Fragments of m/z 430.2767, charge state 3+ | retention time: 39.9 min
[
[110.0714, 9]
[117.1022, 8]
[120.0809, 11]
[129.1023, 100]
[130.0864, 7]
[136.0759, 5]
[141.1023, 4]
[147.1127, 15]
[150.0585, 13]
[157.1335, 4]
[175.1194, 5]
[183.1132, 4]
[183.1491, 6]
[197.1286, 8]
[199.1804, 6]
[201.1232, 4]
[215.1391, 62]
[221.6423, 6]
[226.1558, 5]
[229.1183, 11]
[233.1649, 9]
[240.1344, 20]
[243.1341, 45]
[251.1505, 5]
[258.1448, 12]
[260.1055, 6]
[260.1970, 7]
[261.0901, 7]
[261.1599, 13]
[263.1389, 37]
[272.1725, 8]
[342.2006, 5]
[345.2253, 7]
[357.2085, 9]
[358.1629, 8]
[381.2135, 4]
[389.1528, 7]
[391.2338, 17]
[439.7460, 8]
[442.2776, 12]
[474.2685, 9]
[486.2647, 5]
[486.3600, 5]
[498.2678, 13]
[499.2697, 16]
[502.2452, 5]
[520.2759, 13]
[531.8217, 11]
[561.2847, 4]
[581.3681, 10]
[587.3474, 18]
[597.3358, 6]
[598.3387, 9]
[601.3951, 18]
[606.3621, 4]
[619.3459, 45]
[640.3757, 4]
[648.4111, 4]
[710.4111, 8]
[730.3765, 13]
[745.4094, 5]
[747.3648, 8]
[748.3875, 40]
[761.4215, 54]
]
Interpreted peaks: y1 175.1194, y3 345.2253, y4 442.2776, y4^2 221.6423, y9^2 531.8217, b5 606.3621, a2 199.1804, Imm-H 110.0714
Best hit: LIHLEIKPAVR
Reliability: very likely
Monoisotopic mass: 1287.8027 Da
Error: +4.3 ppm
Matched intensity: 7%
Residues the ladder does not order: H3-E5, I6-K7, A9-V10

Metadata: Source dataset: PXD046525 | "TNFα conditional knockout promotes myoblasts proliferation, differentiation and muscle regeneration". Sampled organism(s): Mus musculus. Sample conditions: material: primary myoblasts; genotype: floxed control (Tnf flox); time: 2 days differentiation; extract: nuclear protein fraction. Cleaved with trypsin. Instrument: Orbitrap Exploris 480 (fragmentation by HCD).